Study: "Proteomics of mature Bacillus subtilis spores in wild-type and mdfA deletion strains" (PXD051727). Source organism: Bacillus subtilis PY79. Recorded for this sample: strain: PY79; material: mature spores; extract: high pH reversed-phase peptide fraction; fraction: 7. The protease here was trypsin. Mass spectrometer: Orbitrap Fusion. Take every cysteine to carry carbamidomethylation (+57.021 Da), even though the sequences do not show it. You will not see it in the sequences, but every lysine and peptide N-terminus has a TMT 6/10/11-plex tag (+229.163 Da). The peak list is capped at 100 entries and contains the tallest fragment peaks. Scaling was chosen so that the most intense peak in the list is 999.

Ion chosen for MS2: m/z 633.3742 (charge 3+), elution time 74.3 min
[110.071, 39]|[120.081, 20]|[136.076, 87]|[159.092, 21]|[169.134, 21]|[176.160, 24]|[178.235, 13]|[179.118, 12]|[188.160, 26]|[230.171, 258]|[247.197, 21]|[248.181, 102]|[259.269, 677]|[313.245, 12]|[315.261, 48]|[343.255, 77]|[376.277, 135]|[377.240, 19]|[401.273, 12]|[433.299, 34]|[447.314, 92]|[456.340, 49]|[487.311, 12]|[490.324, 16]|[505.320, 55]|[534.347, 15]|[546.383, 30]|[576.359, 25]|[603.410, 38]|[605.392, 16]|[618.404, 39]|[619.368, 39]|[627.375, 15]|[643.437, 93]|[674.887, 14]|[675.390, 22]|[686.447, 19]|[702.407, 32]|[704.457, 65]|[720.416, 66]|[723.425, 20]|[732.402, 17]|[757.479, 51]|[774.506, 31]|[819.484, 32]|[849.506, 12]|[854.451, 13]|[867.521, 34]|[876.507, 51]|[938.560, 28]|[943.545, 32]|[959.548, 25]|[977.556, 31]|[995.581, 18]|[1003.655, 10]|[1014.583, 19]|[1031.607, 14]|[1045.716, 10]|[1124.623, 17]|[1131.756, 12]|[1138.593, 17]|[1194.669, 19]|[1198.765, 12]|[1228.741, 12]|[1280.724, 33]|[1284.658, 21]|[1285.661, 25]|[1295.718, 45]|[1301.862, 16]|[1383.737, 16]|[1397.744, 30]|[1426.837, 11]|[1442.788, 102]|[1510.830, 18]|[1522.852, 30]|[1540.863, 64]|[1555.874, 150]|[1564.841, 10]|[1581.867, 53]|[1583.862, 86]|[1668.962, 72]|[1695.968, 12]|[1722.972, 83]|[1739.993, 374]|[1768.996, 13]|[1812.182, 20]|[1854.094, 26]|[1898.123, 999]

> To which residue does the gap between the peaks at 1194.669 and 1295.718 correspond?
The interval measures 101.049 and matches threonine (T), residue mass 101.048.

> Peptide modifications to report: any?
No, nothing to report.

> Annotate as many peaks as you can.
376.277 -> y1 +K, 505.320 -> y2 +E, 618.404 -> y3 +L, 774.506 -> y4 +R, 1031.607 -> y7 +AGE, 1194.669 -> y8 +Y, 1295.718 -> y9 +T, 1442.788 -> y10 +F, 1555.874 -> y11 +I, 343.255 -> b1 +L, 456.340 -> b2 +I, 603.410 -> b3 +F, 704.457 -> b4 +T, 867.521 -> b5 +Y, 938.560 -> b6 +A, 995.581 -> b7 +G, 1124.623 -> b8 +E, 1280.724 -> b9 +R, 1522.852 -> b11 +LE, 487.311 -> y2-H2O, 757.479 -> y4-NH3, 943.545 -> y6-NH3, 1014.583 -> y7-NH3, 686.447 -> b4-H2O, 849.506 -> b5-H2O, 315.261 -> a1, 627.375 -> precursor-H2O^3, 1898.123 -> precursor, 120.081 -> immonium F, 136.076 -> immonium Y, 230.171 -> intact tag

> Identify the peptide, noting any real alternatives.
LIFTYAGERLEK, high